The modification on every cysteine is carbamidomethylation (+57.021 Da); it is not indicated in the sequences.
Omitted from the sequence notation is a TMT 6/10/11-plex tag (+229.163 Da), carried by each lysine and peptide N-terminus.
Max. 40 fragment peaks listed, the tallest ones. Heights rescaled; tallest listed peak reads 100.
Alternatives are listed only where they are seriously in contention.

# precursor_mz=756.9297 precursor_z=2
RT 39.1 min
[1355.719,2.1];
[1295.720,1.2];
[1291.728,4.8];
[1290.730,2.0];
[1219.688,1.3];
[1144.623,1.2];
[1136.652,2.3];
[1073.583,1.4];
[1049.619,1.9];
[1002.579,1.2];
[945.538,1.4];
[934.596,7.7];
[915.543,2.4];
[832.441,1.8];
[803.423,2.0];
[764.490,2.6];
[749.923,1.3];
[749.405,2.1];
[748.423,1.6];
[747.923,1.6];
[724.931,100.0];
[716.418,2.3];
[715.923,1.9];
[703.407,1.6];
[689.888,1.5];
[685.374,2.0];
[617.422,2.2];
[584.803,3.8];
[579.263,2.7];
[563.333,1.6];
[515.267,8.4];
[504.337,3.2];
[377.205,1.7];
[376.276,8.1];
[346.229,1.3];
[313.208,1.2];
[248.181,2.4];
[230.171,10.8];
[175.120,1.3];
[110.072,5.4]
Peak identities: {"y(1) +K": 376.276, "y(2) +Q": 504.337, "y(3) +L": 617.422, "y(4) +F": 764.490, "y(6) +GL": 934.596, "y(7) +D": 1049.619, "y(8) +S": 1136.652, "b(1) +M[+15.9949]": 377.205, "b(3) +SD": 579.263, "b(3)-CH4SO": 515.267, "b(5)-CH4SO": 685.374, "b(6)-CH4SO": 832.441, "b(8)-CH4SO": 1073.583, "parent-CH4SO(2+)": 724.931, "parent-H2O(2+)": 747.923, "parent-NH3(2+)": 748.423, "whole tag": 230.171}
Candidates, best first: {"M[+15.9949]SDGLFLQK": "99%"}
Modifications: oxidation on M1 | Formula: C62[13C]8H115N13[15N]2O19S | Calculated mass: 1511.8423 Da | Cleavages seen: 7 of 8 | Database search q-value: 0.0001 | Protein match: Isocitrate dehydrogenase [NAD] subunit alpha, mitochondrial (Idh3a, Q99NA5) | Position in protein: 206-214

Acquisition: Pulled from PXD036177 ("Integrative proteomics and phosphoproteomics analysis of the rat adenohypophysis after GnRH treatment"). This sample is of Rattus norvegicus origin. Recorded for this sample: material: adenohypophysis; multiplexed conditions: negative control and GnRH (gonadorelin) treated. Proteolytic enzyme: trypsin. Instrument = Q Exactive HF; fragmentation = HCD.